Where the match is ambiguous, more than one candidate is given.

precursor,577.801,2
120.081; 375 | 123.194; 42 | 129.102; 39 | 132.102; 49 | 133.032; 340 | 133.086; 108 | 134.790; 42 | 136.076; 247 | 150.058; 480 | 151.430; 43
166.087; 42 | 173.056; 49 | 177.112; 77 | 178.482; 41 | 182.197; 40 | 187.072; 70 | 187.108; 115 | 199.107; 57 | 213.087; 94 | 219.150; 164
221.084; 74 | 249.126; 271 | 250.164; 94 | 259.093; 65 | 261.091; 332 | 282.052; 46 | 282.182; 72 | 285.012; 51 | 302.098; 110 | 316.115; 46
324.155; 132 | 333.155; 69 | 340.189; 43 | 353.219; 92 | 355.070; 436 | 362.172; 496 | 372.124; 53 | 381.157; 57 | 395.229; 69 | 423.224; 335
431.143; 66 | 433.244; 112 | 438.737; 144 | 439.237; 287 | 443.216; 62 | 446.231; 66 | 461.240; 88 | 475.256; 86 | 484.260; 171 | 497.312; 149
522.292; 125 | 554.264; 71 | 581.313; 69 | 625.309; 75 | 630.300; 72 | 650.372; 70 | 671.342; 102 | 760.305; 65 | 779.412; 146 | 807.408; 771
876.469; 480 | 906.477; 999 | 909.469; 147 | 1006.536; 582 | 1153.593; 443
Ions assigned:
m/z 150.058: y1+
m/z 249.126: y2+
m/z 282.182: int PAL
m/z 324.155: int PPE
m/z 353.219: int PALA
m/z 423.224: int PPEV
m/z 484.260: b5+
m/z 522.292: int PPEVV
m/z 581.313: b6+
m/z 671.342: y6+
m/z 779.412: a8+
m/z 807.408: b8+
m/z 906.477: b9+
Assignment: MPALAPPEVVM [confident]
Chemical formula: C52H87N11O14S2; Explained intensity: 35%; Backbone bonds with an ion: 5 of 10; Taxon: Homo sapiens; Neutral mass: 1153.587 Da

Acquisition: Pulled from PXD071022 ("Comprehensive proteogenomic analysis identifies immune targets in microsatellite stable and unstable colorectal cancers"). The sample was obtained from Homo sapiens. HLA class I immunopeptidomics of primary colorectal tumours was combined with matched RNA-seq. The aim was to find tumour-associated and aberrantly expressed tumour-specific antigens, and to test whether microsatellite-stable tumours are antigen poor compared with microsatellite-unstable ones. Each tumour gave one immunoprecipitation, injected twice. Sample details: material: primary tumor tissue (rectum); clinical group: rectum adenocarcinoma; extract: HLA class I peptides (W6/32 immunoprecipitation). Protease treatment was omitted before the peptides were measured. Mass spectrometer used: Orbitrap Ascend.